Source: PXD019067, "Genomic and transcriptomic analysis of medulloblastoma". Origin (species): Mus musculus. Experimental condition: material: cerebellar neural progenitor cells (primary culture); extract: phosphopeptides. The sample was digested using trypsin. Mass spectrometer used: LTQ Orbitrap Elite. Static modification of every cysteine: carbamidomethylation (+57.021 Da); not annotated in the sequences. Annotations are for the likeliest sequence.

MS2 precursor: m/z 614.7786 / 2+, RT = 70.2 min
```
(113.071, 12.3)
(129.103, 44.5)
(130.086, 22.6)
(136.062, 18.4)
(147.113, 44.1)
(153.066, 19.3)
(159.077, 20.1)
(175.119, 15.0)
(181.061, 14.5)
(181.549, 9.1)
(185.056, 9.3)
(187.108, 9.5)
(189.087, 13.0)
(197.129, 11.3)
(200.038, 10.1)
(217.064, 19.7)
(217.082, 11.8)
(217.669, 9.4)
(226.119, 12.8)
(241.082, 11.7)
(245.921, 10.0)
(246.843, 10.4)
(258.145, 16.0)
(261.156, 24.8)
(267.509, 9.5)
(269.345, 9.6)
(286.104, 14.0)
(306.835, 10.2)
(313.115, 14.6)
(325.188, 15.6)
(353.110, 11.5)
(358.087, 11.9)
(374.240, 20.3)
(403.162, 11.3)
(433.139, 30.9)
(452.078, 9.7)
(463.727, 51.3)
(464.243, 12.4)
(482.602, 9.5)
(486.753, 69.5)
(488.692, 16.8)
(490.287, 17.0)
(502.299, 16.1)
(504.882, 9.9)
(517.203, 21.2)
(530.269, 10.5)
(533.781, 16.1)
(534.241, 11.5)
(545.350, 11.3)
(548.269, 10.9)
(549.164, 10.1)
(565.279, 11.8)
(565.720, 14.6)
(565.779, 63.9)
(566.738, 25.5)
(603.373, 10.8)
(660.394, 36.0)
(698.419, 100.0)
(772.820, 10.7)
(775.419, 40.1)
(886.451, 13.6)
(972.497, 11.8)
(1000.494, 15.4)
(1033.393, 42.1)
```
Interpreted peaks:
* 486.753 = y9-H3PO4^2+
* 129.103 = y1-H2O
* 147.113 = y1
* 775.419 = y7
* 660.394 = y6
* 130.086 = y1-NH3
* 159.077 = b2
* 490.287 = y4
* 886.451 = y8-NH3
* 972.497 = y9-H3PO4
* 603.373 = y5
* 530.269 = y10-H3PO4^2+
Peptide candidates:
  ASS[Phospho]QDGLETLK, probability 0.98
PTMs: phosphorylation on S3
Formula: C47H82N13O23P
Calculated mass: 1227.5384 Da
Error: +3.4 ppm
Intensity explained: 27%
Backbone bonds with an ion: 6 of 10
Protein match: Nuclear protein MDM1 (Mdm1, Q9D067)
Location: 554-564
Taxon: Mus musculus
Observed mass: 1227.543 Da
Stretches of unproven order: A1-S2, S3-Q4, E8-L10